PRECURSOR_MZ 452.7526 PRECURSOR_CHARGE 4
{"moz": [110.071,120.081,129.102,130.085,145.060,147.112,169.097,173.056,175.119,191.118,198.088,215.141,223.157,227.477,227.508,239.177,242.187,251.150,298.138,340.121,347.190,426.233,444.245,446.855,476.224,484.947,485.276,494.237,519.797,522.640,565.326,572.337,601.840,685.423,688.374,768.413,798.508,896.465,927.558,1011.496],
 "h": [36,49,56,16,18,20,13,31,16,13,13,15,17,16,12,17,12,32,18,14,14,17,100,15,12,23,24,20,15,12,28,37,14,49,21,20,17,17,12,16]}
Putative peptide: NGAIHIFQEIIKPAEK - probable, 90%
Calculated monoisotopic mass: 1806.9992 Da
Precursor mass error: -9.9 ppm
Share of listed intensity explained: 70%
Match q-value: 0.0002
Observed mass: 1806.981 Da
Peak identities:
mz,ion
110.071,Imm-H
120.081,Imm-F
129.102,y1-H2O
130.085,y1-NH3
147.112,y1
169.097,PA internal
223.157,IH-CO internal
242.187,IK internal
251.150,IH internal
298.138,PAE internal
347.190,y3
426.233,y4-H2O
444.245,y4
476.224,b5-NH3
484.947,y12³⁺
485.276,y12³⁺ isotope
519.797,y9-NH3²⁺
522.640,y13³⁺
565.326,y15³⁺
572.337,y5
601.840,y10²⁺
685.423,y6
798.508,y7
927.558,y8

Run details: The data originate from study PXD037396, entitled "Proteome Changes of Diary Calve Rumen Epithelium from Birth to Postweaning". Taxonomy: Bos taurus. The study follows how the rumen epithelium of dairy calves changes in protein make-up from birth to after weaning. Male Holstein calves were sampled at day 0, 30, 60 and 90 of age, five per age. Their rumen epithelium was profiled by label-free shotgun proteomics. Experimental condition: strain: Holstein; material: rumen epithelium. The peptides result from digestion with trypsin. Measured on Q Exactive HF (HCD).